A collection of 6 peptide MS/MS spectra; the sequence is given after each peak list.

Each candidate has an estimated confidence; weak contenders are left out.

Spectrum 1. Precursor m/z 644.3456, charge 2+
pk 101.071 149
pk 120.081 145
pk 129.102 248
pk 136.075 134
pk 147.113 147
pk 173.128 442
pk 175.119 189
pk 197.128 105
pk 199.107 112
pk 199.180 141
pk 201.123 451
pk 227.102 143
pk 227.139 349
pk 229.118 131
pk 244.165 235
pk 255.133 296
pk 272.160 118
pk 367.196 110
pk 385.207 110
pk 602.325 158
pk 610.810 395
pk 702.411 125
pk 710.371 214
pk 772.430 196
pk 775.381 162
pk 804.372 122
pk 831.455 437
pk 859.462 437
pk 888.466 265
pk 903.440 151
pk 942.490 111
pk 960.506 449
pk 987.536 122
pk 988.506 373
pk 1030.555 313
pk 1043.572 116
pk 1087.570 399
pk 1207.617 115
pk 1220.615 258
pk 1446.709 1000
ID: TVVESGIADQLR
Match confidence: secure
Bond coverage: 6 of 11
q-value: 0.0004
Assigned peaks: {"101.071": "imm Q", "173.128": "a2", "175.119": "y1", "201.123": "b2", "602.325": "y5", "772.430": "y7", "859.462": "y8", "988.506": "y9", "1087.570": "y10"}

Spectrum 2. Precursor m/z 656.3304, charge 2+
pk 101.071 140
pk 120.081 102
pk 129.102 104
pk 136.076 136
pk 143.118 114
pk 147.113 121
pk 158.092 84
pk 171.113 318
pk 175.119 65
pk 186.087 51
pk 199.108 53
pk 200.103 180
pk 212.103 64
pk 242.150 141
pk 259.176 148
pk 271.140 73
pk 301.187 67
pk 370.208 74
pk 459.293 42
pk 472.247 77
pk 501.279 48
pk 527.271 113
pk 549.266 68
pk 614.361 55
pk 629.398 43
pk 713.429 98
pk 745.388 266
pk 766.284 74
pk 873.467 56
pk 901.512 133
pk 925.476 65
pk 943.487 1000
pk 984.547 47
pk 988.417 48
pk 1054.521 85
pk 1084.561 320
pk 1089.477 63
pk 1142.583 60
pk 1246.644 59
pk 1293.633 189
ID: (ac)-ANPNNVELEAAK
Match confidence: probable
Bond coverage: 3 of 11
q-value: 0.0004
Assigned peaks: {"129.102": "y1-18", "147.113": "y1", "200.103": "a2", "873.467": "y8", "1084.561": "y10"}

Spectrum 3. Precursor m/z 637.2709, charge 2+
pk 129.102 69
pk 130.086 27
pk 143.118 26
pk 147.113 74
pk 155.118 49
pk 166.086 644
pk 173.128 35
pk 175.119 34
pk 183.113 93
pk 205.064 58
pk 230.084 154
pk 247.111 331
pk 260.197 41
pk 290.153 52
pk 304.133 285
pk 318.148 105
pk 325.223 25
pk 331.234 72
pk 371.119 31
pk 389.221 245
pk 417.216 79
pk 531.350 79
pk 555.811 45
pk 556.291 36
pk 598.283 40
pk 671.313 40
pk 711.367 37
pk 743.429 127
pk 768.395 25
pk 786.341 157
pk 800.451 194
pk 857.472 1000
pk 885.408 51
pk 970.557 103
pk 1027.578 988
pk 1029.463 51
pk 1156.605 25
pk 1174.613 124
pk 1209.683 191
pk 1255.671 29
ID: EDGSVDDFSFR
Match confidence: probable
Bond coverage: 6 of 10
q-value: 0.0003
Assigned peaks: {"175.119": "y1", "371.119": "b4-18", "556.291": "y4", "671.313": "y5", "786.341": "y6", "885.408": "y7", "1029.463": "y9"}

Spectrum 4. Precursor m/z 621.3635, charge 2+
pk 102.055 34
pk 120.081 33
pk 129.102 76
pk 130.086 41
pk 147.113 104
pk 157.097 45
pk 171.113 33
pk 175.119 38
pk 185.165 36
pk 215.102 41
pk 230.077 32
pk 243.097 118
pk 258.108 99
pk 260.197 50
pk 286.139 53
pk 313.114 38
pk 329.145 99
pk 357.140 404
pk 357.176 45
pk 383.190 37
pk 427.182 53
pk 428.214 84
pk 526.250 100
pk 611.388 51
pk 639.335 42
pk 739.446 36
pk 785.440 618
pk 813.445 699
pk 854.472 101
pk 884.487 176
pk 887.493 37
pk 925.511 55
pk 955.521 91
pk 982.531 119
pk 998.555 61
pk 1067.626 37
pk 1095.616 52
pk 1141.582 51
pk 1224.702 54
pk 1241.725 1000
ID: RLELVQDQIK
Match confidence: probable
Bond coverage: 5 of 9
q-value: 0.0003
Assigned peaks: {"102.055": "imm E", "129.102": "y1-18", "130.086": "y1-17", "147.113": "y1", "260.197": "y2", "611.388": "b5", "739.446": "b6", "854.472": "b7", "982.531": "b8", "1067.626": "a9", "1095.616": "b9", "1241.725": "prec"}

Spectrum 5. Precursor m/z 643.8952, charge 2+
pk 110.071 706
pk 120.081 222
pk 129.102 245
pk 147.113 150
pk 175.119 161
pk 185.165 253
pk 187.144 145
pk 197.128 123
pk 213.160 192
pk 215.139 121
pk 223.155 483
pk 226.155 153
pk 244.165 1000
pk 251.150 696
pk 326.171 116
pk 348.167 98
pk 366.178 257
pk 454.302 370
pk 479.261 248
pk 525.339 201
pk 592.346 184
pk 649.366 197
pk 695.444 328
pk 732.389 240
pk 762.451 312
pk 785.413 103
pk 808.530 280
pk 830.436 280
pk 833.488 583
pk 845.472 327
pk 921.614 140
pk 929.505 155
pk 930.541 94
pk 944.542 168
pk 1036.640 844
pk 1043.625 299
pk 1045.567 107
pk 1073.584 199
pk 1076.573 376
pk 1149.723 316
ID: HLDIIGIAPLPK
Match confidence: secure
Bond coverage: 11 of 11
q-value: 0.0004
Assigned peaks: {"110.071": "imm H", "129.102": "y1-18", "147.113": "y1", "223.155": "a2", "226.155": "y2-18", "244.165": "y2", "251.150": "b2", "348.167": "b3-18", "366.178": "b3", "454.302": "y4", "479.261": "b4", "525.339": "y5", "592.346": "b5", "649.366": "b6", "695.444": "y7", "762.451": "b7", "808.530": "y8", "833.488": "b8", "921.614": "y9", "930.541": "b9", "1036.640": "y10", "1043.625": "b10", "1149.723": "y11"}

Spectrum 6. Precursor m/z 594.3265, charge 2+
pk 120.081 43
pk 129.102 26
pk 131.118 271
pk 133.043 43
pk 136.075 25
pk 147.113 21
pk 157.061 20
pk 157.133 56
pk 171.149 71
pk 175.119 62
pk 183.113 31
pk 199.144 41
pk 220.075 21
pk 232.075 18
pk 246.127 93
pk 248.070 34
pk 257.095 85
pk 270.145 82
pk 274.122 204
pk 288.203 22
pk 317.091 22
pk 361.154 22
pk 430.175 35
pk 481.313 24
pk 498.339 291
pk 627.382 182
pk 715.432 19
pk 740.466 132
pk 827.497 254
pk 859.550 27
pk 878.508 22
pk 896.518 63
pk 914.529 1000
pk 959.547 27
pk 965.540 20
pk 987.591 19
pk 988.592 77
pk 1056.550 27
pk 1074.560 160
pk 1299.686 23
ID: LC(cam)SSLEPILR
Match confidence: secure
Bond coverage: 8 of 9
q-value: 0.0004
Assigned peaks: {"133.043": "imm C(cam)", "175.119": "y1", "220.075": "int. C(cam)S-28", "246.127": "a2", "248.070": "int. C(cam)S", "274.122": "b2", "288.203": "y2", "361.154": "b3", "430.175": "b4-18", "481.313": "y4-17", "498.339": "y4", "627.382": "y5", "740.466": "y6", "827.497": "y7", "896.518": "y8-18", "914.529": "y8", "1056.550": "y9-18", "1074.560": "y9"}

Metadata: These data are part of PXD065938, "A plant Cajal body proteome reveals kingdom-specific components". The material is from Nicotiana benthamiana. Proteins were cut into peptides with trypsin. These are deconvoluted peaks, so an ion of higher charge, the precursor included, can appear at its 1+ m/z.